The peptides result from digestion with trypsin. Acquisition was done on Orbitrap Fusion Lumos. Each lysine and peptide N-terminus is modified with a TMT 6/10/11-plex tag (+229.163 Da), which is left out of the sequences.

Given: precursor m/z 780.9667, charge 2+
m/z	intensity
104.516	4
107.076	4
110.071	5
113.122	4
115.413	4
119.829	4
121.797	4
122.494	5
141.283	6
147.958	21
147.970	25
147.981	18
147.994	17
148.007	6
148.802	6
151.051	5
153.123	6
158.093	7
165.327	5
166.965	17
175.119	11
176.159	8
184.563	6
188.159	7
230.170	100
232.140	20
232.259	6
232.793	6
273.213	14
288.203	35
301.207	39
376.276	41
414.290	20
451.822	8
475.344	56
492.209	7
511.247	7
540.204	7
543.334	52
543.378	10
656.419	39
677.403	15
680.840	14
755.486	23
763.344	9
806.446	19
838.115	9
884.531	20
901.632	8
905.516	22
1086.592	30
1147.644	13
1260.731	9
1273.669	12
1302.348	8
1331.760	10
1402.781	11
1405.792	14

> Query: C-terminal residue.
That is lysine (K).

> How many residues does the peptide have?
10 amino acid residues.

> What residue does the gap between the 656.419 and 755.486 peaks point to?
The observed gap, 99.067, agrees with the residue mass of valine (V), 99.068.

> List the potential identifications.
1) AIEIVESDVK (prob. 0.99)

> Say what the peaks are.
230.170: tag ion
273.213: a1
301.207: b1
376.276: y1
414.290: b2
475.344: y2
543.334: b3
656.419: b4
677.403: y4
755.486: b5
806.446: y5
884.531: b6
905.516: y6
1086.592: b8
1147.644: y8
1260.731: y9

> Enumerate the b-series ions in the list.
b1, b2, b3, b4, b5, b6 and b8.

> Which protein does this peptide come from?
Cell division control protein (CDC6, A0A8I3N9L3), residues 396 to 405.

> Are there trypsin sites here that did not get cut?
There are none.